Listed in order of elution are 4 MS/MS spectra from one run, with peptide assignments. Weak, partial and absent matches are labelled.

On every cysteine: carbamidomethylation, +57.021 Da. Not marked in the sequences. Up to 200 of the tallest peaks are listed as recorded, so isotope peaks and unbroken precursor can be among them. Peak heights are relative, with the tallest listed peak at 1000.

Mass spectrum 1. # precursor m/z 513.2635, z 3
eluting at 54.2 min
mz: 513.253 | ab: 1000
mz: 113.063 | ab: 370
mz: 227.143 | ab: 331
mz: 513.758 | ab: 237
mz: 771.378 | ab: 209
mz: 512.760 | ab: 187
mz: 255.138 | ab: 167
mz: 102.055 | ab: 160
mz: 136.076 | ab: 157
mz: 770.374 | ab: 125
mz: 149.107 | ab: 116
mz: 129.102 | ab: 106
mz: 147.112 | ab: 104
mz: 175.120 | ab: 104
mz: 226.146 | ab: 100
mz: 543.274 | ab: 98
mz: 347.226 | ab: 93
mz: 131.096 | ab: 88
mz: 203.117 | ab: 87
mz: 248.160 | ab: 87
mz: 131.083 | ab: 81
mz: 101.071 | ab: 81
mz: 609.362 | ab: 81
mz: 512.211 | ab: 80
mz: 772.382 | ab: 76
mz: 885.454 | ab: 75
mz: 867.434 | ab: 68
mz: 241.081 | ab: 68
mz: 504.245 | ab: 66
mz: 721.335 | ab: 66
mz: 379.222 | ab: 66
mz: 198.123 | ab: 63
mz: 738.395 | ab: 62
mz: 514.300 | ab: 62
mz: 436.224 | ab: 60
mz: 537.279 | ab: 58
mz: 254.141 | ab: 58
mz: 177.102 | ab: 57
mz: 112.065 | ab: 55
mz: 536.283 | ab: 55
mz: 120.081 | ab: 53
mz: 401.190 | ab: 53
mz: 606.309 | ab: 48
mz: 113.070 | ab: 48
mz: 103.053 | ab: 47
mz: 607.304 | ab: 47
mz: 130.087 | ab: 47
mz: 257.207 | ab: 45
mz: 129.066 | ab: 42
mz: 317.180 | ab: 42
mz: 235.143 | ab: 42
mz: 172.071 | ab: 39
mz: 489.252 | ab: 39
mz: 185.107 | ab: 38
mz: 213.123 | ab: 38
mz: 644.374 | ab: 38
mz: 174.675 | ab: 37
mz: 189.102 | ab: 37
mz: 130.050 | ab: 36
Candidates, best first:
1) KSTPEQEEYVVTK: 99%
Identified fragments: 102.055: imm E, 136.076: imm Y, 129.102: y1-H2O, 147.112: y1, 543.274: b5, 347.226: y3, 248.160: y2, 101.071: imm Q, 609.362: y5, 867.434: y7, 198.123: b2-H2O, 738.395: y6, 130.087: y1-NH3, 317.180: b3, 489.252: y8-H2O²⁺

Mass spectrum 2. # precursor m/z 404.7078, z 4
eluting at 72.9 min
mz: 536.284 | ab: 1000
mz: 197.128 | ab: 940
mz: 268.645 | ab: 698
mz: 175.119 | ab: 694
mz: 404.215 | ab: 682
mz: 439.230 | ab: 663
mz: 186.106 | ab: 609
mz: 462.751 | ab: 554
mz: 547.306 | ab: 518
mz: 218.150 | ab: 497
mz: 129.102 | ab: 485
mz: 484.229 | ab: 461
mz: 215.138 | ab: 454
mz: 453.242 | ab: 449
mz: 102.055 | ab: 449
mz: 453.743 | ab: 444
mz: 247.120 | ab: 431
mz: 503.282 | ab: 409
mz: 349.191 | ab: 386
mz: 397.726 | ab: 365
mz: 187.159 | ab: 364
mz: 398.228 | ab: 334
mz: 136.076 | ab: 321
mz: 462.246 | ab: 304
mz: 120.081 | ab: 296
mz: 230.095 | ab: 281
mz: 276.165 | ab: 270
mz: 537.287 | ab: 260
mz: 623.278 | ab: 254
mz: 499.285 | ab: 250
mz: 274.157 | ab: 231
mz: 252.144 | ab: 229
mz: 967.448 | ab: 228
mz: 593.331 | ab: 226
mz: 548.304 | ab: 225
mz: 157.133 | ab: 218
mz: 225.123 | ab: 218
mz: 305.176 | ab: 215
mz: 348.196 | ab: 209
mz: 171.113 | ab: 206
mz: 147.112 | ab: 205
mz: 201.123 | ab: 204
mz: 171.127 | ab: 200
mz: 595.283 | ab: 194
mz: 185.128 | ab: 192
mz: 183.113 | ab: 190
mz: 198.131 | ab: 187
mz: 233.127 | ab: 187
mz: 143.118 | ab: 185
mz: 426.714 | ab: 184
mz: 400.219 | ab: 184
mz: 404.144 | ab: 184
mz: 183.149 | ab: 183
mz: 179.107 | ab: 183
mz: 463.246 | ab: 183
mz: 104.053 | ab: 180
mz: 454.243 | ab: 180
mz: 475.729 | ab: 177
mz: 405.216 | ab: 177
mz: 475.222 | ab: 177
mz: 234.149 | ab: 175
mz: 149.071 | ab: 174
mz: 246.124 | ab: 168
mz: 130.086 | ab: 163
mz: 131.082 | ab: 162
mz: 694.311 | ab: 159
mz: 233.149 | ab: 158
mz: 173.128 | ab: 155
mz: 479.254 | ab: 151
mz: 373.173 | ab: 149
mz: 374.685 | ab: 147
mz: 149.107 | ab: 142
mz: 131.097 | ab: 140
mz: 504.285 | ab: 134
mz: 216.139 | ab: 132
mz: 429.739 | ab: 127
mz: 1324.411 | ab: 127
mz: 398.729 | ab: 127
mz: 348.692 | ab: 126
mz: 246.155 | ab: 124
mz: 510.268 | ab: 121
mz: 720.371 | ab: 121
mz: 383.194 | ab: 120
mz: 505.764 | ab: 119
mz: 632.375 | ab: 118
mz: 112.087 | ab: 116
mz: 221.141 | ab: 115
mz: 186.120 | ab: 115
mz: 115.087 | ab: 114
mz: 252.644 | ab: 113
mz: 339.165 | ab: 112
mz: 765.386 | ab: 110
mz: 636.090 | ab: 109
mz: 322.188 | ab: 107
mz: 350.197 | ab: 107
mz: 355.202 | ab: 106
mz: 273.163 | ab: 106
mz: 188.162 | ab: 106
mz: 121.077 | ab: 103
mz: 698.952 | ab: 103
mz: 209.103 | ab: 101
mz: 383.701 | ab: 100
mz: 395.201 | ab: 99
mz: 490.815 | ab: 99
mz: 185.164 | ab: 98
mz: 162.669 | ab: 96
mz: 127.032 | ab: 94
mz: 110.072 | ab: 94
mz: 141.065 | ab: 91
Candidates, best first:
1) KEHAELGSDLPYTR: 99%
Identified fragments: 536.284: y4, 268.645: y4²⁺, 175.119: y1, 439.230: y3, 484.229: b9²⁺, 102.055: imm E, 136.076: imm Y, 276.165: y2, 537.287: y4 13C, 967.448: b9, 595.283: b5, 426.714: b8²⁺, 475.222: b9-H2O²⁺, 373.173: int. LGSD, 374.685: b7-NH3²⁺, 383.194: b7²⁺, 112.087: imm R-NH3, 765.386: b7, 395.201: b3, 110.072: imm H

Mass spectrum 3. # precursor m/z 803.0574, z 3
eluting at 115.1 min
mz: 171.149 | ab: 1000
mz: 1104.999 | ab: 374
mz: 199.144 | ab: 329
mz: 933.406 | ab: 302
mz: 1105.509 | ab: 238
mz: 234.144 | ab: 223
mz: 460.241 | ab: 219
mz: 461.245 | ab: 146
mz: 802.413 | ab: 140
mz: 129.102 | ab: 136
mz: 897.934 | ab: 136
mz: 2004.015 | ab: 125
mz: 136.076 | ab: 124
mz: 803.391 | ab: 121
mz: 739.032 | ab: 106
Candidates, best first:
1) VVEGDLVYDKDLQGTDEAPESK: 60%
Identified fragments: 171.149: a2, 1104.999: y20²⁺, 199.144: b2, 933.406: y9, 1105.509: y20²⁺ 13C, 234.144: y2, 460.241: y4, 129.102: y1-H2O, 897.934: y16²⁺, 136.076: imm Y

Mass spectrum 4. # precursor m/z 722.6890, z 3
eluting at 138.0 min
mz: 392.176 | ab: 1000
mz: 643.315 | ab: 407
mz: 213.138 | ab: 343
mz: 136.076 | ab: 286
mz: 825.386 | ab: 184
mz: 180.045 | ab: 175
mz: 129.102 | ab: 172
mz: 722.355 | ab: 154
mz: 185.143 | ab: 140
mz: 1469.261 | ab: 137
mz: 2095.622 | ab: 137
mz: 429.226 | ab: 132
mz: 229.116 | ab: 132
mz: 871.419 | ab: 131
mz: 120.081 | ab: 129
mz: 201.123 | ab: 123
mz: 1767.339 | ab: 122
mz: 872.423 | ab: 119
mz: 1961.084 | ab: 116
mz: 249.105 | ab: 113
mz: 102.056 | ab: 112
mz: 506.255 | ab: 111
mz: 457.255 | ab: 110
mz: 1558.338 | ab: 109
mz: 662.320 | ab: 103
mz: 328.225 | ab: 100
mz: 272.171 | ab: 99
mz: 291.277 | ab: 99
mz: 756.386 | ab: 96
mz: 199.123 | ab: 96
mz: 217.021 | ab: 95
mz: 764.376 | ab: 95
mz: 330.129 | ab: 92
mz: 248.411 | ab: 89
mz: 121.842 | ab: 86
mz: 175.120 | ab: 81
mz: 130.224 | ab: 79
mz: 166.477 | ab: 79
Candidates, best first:
1) HPGADALYVEEIDIGEANPR: 90%
Identified fragments: 643.315: y6, 136.076: imm Y, 825.386: b8, 871.419: y8, 872.423: y8 13C, 102.056: imm E, 457.255: y4, 662.320: b7, 272.171: y2, 756.386: y7, 175.120: y1

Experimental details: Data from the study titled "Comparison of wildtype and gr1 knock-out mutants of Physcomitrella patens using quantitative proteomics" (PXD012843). Organism(s): Physcomitrium patens. Proteins were cut into peptides with trypsin. Setup: Q Exactive, HCD.